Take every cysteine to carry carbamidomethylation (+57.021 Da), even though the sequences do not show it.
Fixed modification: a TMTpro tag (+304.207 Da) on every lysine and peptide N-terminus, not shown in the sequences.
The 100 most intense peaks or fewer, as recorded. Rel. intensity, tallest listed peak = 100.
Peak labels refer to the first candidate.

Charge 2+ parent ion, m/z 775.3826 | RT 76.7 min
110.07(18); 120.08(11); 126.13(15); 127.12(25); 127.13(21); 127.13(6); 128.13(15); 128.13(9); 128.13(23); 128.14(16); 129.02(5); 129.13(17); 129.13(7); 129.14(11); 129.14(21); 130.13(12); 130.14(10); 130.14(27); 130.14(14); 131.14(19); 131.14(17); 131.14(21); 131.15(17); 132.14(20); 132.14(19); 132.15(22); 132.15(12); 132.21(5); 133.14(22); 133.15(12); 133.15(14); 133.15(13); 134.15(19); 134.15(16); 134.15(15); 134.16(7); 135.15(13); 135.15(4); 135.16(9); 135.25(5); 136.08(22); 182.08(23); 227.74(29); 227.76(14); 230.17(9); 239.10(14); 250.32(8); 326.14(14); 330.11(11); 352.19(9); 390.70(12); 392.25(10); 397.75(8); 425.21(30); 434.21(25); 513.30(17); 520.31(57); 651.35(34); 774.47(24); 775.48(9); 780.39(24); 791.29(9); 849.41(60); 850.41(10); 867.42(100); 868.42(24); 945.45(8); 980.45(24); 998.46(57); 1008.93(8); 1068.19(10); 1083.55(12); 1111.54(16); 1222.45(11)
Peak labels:
tag reporter	126.13
tag reporter	127.12
tag reporter	127.13
tag reporter	127.13
tag reporter	128.13
tag reporter	128.13
tag reporter	128.13
tag reporter	128.14
tag reporter	129.13
tag reporter	129.13
tag reporter	129.14
tag reporter	129.14
tag reporter	130.13
tag reporter	130.14
tag reporter	130.14
tag reporter	130.14
tag reporter	131.14
tag reporter	131.14
tag reporter	131.14
tag reporter	131.15
tag reporter	132.14
tag reporter	132.14
tag reporter	132.15
tag reporter	132.15
tag reporter	133.14
tag reporter	133.15
tag reporter	133.15
tag reporter	133.15
tag reporter	134.15
tag reporter	134.15
tag reporter	134.15
tag reporter	134.16
tag reporter	135.15
tag reporter	135.15
tag reporter	135.16
Y immonium	136.08
y1	182.08
y2	239.10
y3	326.14
b1	392.25
b2	520.31
b3	651.35
b4	780.39
b5-H2O	849.41
b5-H2O iso1	850.41
b5	867.42
b5 iso1	868.42
b6-H2O	980.45
b6	998.46
a7	1083.55
b7	1111.54
Assignment: SQMESMLISGY, probability 99%
Modified residues: only the fixed ones; Elemental formula: C60[13C]7H109N13[15N]2O22S2; Intensity explained: 78%; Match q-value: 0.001; From protein: T-complex protein 1 subunit alpha (TCP1, P17987); Protein positions: 204-214; Species: Homo sapiens; Precursor neutral mass: 1548.751 Da; Specificity: one end was not made by the enzyme

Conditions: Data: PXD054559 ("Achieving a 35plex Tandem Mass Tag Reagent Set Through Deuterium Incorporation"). Derived from Homo sapiens. Recorded for this sample: material: cells. Cleaved with trypsin. Fragmentation | HCD.